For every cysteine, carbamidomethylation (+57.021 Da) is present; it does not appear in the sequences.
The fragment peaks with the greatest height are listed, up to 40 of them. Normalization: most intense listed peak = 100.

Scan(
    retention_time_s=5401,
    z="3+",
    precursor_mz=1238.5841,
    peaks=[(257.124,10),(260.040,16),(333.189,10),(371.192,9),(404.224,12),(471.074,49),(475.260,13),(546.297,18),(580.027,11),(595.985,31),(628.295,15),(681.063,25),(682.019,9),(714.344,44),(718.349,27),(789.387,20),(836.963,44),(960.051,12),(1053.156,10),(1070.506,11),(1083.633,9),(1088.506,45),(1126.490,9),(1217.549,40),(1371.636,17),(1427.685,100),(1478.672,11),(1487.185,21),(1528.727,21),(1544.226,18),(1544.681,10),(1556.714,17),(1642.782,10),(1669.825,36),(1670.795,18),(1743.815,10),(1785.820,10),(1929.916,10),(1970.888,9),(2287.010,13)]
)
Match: EIQQELSSGRNEGQLN(+0.98)GETNTPIEGNQAGDAAASAR
Confidence: 0.70
Alternatives: other [0.30]
Measured neutral mass: 3712.730 Da
Peak identities: internal QQ at 257.124; y3 at 333.189; b3 at 371.192; y4 at 404.224; y5 at 475.260; y6 at 546.297; b5 at 628.295; y15++ at 714.344; y8 at 718.349; y9 at 789.387; y12-H2O at 1070.506; y12 at 1088.506; y13 at 1217.549; b12 at 1371.636; y15 at 1427.685; y30-NH3++ at 1478.672; y30++ at 1487.185; y16 at 1528.727; b14 at 1556.714; y17 at 1642.782; b15 at 1669.825; y18 at 1743.815; y20 at 1929.916; b18 at 1970.888; b21 at 2287.010

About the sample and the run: The study's record names Homo sapiens and Mus musculus. Proteolysis: trypsin. Which instrument? Q Exactive.